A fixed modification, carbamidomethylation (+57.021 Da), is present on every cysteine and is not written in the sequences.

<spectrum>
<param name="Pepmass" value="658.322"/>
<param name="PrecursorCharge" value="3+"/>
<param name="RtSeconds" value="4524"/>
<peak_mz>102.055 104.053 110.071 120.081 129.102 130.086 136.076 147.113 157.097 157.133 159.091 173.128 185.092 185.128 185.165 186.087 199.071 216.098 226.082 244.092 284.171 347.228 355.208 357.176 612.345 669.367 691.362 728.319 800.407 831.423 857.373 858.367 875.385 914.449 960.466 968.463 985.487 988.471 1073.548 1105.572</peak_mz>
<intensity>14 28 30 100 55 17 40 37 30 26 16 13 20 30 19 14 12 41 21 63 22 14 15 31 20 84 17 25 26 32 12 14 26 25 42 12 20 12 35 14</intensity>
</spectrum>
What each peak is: M immonium at 104.053 | H immonium at 110.071 | F immonium at 120.081 | y1-H2O at 129.102 | y1-NH3 at 130.086 | y1 at 147.113 | a2 at 157.097 | internal-LA-CO at 157.133 | b2 at 185.092 | internal-LA at 185.128 | internal-AN at 186.087 | internal-GGT at 216.098 | y2 at 284.171 | y3 at 355.208 | y6 at 612.345 | y7 at 669.367 | b8 at 728.319 | y8 at 800.407 | b9-H2O at 857.373 | b9-NH3 at 858.367 | b9 at 875.385 | y9 at 914.449 | y10-NH3 at 968.463 | y10 at 985.487 | b10 at 988.471
First choice: SPTGPSNSFLANMGGTVAHK
Reliability: 99%
Chemical formula: C84H133N25O28S; Calculated mass: 1971.9473 Da; Share of listed intensity explained: 66%; Observed mass: 1971.944 Da

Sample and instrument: Origin (species): Homo sapiens. Experimental condition: method: strong cation exchange fractionation; extract: strong cation exchange peptide fraction; fraction: SCX fraction X. Peptides were generated by digestion with trypsin. Ions fragmented via HCD.